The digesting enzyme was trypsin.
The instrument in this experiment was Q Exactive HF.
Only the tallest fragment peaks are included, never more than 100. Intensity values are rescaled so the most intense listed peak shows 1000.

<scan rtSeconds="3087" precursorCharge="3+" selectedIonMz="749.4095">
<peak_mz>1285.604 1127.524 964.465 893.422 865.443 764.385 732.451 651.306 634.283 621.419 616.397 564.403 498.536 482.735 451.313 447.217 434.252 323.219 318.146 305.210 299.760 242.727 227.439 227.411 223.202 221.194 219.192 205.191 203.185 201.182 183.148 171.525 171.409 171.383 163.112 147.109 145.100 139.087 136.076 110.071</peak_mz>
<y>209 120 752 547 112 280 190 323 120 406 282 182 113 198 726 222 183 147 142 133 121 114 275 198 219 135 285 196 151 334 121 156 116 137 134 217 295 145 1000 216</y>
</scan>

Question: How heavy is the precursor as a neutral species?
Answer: Multiplying (m/z − 1.00728) by 3 gives a neutral mass of 2245.207 Da.

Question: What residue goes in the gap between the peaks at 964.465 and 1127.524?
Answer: The difference is 163.059, which corresponds to tyrosine (Y), residue mass 163.063.

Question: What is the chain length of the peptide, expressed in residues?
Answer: The peptide has 15 residues.

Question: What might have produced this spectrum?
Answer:
  (+304.21)-EGC(+57.02)LEAYTGIVQGLK(+304.21) (prob. 0.99)

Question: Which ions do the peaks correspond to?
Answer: 136.08 Y immonium | 305.21 tag ion | 434.25 b1 | 451.31 y1 | 564.40 y2 | 621.42 y3 | 651.31 b3 | 732.45 y4-NH3 | 764.39 b4 | 893.42 b5 | 964.47 b6 | 1127.52 b7 | 1285.60 b9

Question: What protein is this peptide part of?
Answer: Importin subunit beta-1 (KPNB1, A0A452ENC7), residues 763 to 777.

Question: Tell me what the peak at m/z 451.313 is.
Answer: Ion y1 is the peak at m/z 451.313: the last residue (K), charge 1+.